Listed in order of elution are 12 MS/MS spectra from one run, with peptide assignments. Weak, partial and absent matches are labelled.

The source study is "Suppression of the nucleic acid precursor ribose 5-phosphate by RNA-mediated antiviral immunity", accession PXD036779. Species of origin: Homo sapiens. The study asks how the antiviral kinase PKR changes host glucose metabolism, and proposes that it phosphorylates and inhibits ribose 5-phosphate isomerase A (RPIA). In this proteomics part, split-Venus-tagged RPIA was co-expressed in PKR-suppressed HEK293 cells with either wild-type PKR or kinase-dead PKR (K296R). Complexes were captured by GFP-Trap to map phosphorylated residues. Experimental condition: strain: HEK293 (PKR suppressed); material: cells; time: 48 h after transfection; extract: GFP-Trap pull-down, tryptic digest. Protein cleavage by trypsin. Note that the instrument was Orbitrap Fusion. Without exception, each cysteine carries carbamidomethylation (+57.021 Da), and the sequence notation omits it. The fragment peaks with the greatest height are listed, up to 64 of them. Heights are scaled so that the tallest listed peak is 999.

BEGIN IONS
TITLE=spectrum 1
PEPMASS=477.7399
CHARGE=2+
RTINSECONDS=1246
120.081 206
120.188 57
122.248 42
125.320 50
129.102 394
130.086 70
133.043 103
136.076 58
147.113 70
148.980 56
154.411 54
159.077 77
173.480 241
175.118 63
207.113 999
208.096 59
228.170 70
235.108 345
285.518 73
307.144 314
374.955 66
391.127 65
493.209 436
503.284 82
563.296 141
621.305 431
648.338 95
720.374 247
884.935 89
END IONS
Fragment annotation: y1 (147.113) | y2 (307.144) | y4 (493.209) | y5 (621.305) | y6 (720.374) | b2 (235.108) | b6 (648.338) | y1-18 (129.102) | y1-17 (130.086) | a2 (207.113) | int. VK (228.170) | Imm-F (120.081) | Imm-C(cam) (133.043)
Sequence: SFVKGECK (0.99)
Mass error: +1.3 ppm

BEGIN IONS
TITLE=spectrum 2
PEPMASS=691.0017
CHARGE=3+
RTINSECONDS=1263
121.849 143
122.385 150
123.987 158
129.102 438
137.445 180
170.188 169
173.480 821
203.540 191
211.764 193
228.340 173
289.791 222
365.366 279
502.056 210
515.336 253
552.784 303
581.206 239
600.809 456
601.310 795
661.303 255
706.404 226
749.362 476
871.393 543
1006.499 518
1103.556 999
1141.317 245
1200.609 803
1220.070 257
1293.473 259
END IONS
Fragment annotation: y6 (749.362) | y9 (1006.499) | y10 (1103.556) | y11 (1200.609) | y11^2+ (600.809) | b8 (871.393) | y1-18 (129.102) | y5-17 (661.303)
Sequence: EKADNNQAPPGSIAQDCKK (0.60)

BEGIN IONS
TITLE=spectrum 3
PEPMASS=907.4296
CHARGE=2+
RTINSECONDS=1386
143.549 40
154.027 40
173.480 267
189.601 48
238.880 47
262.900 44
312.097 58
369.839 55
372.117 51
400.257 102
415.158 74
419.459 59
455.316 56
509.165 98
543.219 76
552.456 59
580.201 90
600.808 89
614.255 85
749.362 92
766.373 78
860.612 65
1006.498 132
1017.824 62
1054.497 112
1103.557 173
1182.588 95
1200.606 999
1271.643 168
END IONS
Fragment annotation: y6 (749.362) | y9 (1006.498) | y10 (1103.557) | y11 (1200.606) | y11^2+ (600.808) | y12 (1271.643) | b4 (415.158) | b5 (543.219) | b6 (614.255) | y11-18 (1182.588)
Sequence: ADNNQAPPGSIAQDCKK (0.90)
Mass error: +1.2 ppm

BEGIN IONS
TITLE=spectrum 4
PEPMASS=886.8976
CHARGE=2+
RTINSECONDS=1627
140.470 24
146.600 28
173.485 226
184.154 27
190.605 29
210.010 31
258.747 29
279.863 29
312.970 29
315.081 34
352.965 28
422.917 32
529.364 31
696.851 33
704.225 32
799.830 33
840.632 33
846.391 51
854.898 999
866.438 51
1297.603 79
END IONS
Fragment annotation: y8 (866.438) | y12 (1297.603) | b15^2+ (799.830) | parent-64^2+ (854.898)
Sequence: GRM(ox)DSEQSPSIGYSSR (0.60)

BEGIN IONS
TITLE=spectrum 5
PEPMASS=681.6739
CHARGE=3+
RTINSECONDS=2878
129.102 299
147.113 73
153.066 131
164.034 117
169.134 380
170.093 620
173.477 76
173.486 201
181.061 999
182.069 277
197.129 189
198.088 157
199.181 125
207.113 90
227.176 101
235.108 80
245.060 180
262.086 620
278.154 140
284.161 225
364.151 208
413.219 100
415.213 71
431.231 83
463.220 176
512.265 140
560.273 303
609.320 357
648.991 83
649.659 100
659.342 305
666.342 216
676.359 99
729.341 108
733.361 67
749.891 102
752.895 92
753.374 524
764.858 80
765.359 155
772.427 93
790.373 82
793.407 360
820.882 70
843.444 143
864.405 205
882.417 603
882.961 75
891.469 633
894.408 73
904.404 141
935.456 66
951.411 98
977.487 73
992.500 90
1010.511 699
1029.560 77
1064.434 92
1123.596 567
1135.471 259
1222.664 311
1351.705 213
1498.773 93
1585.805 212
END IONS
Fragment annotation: y1 (147.113) | y2 (278.154) | y3 (415.213) | y4 (512.265) | y5 (609.320) | y6 (666.342) | y7 (753.374) | y8 (882.417) | y9 (1010.511) | y10 (1123.596) | y11 (1222.664) | y12 (1351.705) | y12^2+ (676.359) | y13 (1498.773) | y13^2+ (749.891) | y14 (1585.805) | y14^2+ (793.407) | y16^2+ (891.469) | b2 (262.086) | y1-18 (129.102) | y8-18 (864.405) | y9-18 (992.500) | y16-17^2+ (882.961) | b2-64 (198.088) | b2-17 (245.060) | int. PV-28 (169.134) | int. PV (197.129) | int. SF-28 (207.113) | int. SF (235.108) | int. PVS (284.161) | int. SFE (364.151) | int. PVSF (431.231) | int. VSFE (463.220) | int. PVSFE (560.273) | int. PVSFEV (659.342)
Sequence: NM(ox)PVSFEVIKESGPPHMK (0.99)
Mass error: +1.6 ppm

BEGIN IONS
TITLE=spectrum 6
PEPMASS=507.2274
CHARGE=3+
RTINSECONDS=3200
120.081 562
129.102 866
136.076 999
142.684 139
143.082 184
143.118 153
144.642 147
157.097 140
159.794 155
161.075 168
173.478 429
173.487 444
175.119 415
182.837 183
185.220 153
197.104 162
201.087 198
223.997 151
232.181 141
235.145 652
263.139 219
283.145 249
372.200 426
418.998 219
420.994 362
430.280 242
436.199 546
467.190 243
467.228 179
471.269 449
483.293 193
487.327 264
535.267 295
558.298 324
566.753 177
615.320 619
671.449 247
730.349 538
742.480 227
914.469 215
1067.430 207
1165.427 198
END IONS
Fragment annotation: y1 (175.119) | y3 (436.199) | y4 (535.267) | b2 (263.139) | b4 (467.228) | y3-64 (372.200) | y4-64 (471.269) | y5-64 (558.298) | y6-64 (615.320) | y7-64 (730.349) | a2 (235.145) | Imm-F (120.081) | Imm-Y (136.076)
Sequence: VYFGMQDGSVNM(ox)R (0.90)
Mass error: +0.5 ppm

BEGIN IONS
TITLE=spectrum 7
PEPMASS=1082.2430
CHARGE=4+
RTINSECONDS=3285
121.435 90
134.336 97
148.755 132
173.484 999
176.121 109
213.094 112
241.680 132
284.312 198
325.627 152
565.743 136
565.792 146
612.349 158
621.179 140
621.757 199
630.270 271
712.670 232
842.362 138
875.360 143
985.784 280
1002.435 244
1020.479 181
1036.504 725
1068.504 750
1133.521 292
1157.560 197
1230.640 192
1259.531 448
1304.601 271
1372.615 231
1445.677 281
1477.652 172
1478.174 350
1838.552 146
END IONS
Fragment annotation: y10 (1157.560) | y19^2+ (1068.504) | y19^3+ (712.670) | y26^2+ (1477.652) | b8 (1002.435) | b9^2+ (565.743) | b10 (1259.531) | b10^2+ (630.270) | b11 (1372.615) | y6-64 (612.349) | y11-64 (1230.640) | y19-64^2+ (1036.504) | y26-64^2+ (1445.677) | b10-17^2+ (621.757)
Sequence: (ac)-MNQTDKNQQEIPSYLNDEPPEGSMKDHPQQQPGM(ox)LSR (0.55)

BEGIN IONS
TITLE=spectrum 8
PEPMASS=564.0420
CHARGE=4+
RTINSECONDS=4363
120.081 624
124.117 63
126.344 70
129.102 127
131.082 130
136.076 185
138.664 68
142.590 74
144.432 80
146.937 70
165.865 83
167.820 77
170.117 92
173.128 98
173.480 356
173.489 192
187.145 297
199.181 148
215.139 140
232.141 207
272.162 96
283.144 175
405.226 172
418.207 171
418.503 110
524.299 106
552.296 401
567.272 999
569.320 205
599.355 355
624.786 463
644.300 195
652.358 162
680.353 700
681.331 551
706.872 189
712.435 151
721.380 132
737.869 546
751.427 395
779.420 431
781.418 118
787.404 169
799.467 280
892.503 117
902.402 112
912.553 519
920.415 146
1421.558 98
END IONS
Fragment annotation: y2 (232.141) | y4 (418.207) | y6 (644.300) | y8 (920.415) | y10^2+ (567.272) | y11^2+ (624.786) | y12^2+ (681.331) | y13^2+ (737.869) | y14^2+ (787.404) | b3 (405.226) | b4 (552.296) | b5 (680.353) | b6 (779.420) | b7 (892.503) | y8-18 (902.402) | a4 (524.299) | a5 (652.358) | a6 (751.427) | Imm-F (120.081)
Sequence: RFTFQVIIDGREFPEGEGR (0.99)
Mass error: +2.3 ppm

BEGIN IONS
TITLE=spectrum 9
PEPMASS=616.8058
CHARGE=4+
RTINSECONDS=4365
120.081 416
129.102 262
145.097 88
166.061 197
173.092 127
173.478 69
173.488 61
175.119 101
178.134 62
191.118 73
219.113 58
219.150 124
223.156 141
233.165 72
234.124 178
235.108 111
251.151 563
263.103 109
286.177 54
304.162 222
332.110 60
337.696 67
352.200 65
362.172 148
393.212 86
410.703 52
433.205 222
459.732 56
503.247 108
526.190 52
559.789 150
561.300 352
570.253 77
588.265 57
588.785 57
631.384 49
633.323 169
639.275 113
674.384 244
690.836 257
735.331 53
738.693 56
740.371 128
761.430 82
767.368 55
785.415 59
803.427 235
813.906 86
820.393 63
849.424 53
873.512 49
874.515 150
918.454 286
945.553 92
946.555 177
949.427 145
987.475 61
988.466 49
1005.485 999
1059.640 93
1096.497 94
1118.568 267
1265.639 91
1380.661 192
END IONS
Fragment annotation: b10 (1005.485) | b10^2+ (503.247) | b11 (1118.568) | b11^2+ (559.789) | b12 (1265.639) | b12^2+ (633.323) | y1-18 (129.102) | b10-18 (987.475) | b10-17 (988.466) | int. PTY (362.172) | Imm-F (120.081)
Sequence: KGHIENPGDGLFAPLPTYSYCK (0.60)

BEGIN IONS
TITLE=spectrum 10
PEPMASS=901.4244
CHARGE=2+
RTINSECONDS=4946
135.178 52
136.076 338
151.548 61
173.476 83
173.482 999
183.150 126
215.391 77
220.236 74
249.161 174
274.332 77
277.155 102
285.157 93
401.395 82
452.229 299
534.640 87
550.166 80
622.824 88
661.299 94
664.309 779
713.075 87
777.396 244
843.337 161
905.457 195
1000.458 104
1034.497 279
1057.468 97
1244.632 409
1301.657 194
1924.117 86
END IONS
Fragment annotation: y7 (905.457) | y8 (1034.497) | b2 (277.155) | a2 (249.161) | Imm-Y (136.076)
Sequence: LYGWTM(ox)EPVFVCQR (0.60)

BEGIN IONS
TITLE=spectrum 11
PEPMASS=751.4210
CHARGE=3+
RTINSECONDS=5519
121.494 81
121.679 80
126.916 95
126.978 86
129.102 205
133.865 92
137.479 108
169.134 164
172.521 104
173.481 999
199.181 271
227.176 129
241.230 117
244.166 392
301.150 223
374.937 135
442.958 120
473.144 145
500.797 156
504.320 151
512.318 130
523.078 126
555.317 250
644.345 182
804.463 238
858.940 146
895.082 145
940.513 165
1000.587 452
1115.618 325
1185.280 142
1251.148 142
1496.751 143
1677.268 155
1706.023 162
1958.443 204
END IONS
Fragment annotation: y2 (244.166) | y8 (1000.587) | y8^2+ (500.797) | b9 (940.513) | y1-18 (129.102)
Sequence: INLGCLVIGSQPLKISWEPK (0.60)

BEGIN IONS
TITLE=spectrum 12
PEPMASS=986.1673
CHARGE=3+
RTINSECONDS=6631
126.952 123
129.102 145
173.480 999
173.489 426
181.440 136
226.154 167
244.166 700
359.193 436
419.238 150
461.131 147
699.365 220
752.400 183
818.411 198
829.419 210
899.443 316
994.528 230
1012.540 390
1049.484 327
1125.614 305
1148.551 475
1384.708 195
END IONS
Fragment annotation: y2 (244.166) | y3 (359.193) | y9 (1049.484) | y10 (1148.551) | b6 (699.365) | b8 (899.443) | b9 (1012.540) | b10 (1125.614) | y1-18 (129.102) | y2-18 (226.154) | b9-18 (994.528)
Sequence: EAQKELEALIQNLDNVVEDSM(ox)LVDPK (0.90)
Mass error: +1.8 ppm